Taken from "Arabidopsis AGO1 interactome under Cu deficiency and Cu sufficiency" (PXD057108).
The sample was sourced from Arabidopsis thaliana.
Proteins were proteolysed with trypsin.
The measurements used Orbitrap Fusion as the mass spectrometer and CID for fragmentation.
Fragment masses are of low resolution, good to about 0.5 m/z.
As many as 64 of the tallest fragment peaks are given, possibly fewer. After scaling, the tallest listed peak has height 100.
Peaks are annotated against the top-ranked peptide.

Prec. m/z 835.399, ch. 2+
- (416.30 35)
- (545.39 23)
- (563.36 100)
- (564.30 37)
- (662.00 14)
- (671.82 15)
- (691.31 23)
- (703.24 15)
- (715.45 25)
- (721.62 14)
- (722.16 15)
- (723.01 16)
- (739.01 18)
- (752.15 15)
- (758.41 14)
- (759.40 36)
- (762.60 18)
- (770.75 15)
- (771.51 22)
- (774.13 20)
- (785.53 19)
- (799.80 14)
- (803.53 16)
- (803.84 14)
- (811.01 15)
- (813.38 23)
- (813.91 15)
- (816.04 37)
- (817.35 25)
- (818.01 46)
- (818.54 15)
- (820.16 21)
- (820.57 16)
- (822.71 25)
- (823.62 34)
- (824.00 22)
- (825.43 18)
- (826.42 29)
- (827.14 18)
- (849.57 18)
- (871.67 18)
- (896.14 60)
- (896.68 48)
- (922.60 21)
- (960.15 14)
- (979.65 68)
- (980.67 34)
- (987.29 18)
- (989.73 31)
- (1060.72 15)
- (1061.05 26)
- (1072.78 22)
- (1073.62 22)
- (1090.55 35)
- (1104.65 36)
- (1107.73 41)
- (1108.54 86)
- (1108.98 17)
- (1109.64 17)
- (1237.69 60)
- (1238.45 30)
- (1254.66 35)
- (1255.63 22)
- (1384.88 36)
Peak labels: 416.30 = y4, 563.36 = y5 +F, 825.43 = y7 +YV, 922.60 = y8 +P, 979.65 = y9 +G, 1108.54 = y10 +E, 1237.69 = y11 +E, 1384.88 = y12 +F, 691.31 = b6, 1254.66 = b11, 1090.55 = b10-NH3, 545.39 = y5-H2O or b5-NH3, 826.42 = precursor-H2O 2+, 564.30 = y5 M+1, 980.67 = y9 M+1, 1255.63 = b11 M+1
Interpretation: NGNFEEGPYVFPTAK
Reliability: 99%
Calculated mass: 1668.7784 Da; Matched intensity: 38%; Bonds covered: 8 of 14; Measured neutral mass: 1668.783 Da; Order not fixed by the main ion series: N1-N3, Y9-V10, P12-K15